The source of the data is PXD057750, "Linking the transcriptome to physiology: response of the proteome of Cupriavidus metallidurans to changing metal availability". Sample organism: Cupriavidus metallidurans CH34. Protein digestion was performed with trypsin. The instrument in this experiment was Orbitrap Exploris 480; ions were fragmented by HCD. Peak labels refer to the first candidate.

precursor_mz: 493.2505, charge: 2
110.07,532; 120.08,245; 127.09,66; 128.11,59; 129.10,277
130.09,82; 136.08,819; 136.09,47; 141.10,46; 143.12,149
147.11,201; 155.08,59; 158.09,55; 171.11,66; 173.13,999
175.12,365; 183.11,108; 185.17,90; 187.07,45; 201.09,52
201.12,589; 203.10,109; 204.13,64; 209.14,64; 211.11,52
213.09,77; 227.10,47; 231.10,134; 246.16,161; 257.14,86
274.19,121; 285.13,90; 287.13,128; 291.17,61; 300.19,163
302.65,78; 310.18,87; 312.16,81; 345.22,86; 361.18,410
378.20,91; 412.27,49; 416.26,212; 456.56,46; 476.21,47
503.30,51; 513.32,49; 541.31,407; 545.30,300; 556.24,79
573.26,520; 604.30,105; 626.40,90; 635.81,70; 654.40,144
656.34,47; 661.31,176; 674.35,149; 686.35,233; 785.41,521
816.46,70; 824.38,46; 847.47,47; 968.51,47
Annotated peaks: 175.12 (y1 +R); 246.16 (y2 +A); 345.22 (y3 +V); 416.26 (y4 +A); 545.30 (y5 +E); 674.35 (y6 +E); 211.11 (b2 +[Gln->pyro-Glu]-QV); 312.16 (b3 +T); 158.09 (y1-NH3); 656.34 (y6-H2O); 183.11 (a2)
Proposed sequence: [Gln->pyro-Glu]-QVTEEAVAR
Probability correct: 99%
Competing matches: none
Monoisotopic mass: 984.4876 Da; Precursor mass error: -1.2 ppm; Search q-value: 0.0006; Protein: 2-hydroxychromene-2-carboxylate isomerase (Rmet_4196, Q1LFL3); Species: Cupriavidus metallidurans; Neutral mass: 984.486 Da; Stretches of unproven order: Q1-V2
Further peaks fit a co-eluting peptide: GRVVEIYGPESSGK, 3+, precursor 493.26. Ions: 147.11 (y1); 204.13 (y2); 291.17 (y3); 378.20 (y4); 541.31 (b5); 654.40 (b6); 661.31 (y7); 824.38 (y8)